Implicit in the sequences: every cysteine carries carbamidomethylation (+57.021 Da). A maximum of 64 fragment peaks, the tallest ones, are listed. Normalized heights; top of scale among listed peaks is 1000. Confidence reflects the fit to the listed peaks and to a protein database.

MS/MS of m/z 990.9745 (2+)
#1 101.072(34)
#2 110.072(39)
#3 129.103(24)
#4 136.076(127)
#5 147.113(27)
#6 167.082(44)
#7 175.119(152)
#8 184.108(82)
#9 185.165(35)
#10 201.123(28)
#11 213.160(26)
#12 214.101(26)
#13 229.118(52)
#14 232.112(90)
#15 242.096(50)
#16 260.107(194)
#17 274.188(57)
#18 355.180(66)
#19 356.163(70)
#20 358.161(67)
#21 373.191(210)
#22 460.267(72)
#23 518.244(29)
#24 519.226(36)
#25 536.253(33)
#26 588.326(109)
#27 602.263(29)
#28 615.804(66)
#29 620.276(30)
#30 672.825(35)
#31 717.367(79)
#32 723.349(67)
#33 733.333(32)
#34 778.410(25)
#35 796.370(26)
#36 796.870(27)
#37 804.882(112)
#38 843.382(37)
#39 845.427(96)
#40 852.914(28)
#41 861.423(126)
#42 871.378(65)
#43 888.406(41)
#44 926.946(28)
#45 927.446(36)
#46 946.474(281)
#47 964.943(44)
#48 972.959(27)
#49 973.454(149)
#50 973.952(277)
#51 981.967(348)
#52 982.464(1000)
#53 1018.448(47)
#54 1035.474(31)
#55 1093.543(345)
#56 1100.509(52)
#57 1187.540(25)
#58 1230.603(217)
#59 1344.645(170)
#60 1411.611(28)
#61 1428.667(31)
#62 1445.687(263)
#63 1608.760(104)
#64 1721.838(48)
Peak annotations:
  175.119 y1
  274.188 y2
  460.267 y3
  588.326 y4
  717.367 y5
  845.427 y6
  946.474 y7
  1093.543 y8
  1230.603 y9
  615.804 y9++
  1344.645 y10
  672.825 y10++
  1445.687 y11
  723.349 y11++
  1608.760 y12
  804.882 y12++
  1721.838 y13
  861.423 y13++
  926.946 y14++
  260.107 b2
  373.191 b3
  536.253 b4
  888.406 b7
  1035.474 b8
  518.244 b8++
  1428.667 y11-NH3
  796.370 y12-NH3++
  852.914 y13-NH3++
  242.096 b2-H2O
  355.180 b3-H2O
  356.163 b3-NH3
  519.226 b4-NH3
  620.276 b5-NH3
  733.333 b6-H2O
  871.378 b7-NH3
  1018.448 b8-NH3
  101.072 a1
  232.112 a2
  981.967 prec-H2O++
  982.464 prec-NH3++
  110.072 H immonium
  136.076 Y immonium
  796.870 y12-NH3++ M+1
  927.446 y14++ M+1
Best candidate: QMLYTNHFTQEQWVR
Match probability: 99%
Modified residues: none
Chemical formula: C89H129N25O25S
Precursor error: +1.6 ppm
Matched intensity: 82%
Cleavages seen: 14 of 14
From protein: Rho GTPase-activating protein 27 (ARHGAP27, Q6ZUM4)
Species: Homo sapiens
Neutral mass: 1979.934 Da

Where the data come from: Organism: Homo sapiens. Sample details: material: bladder tissue; method: LC-MS/MS, Q Exactive HF. Protein cleavage by trypsin. The technique used to fragment the peptides was HCD.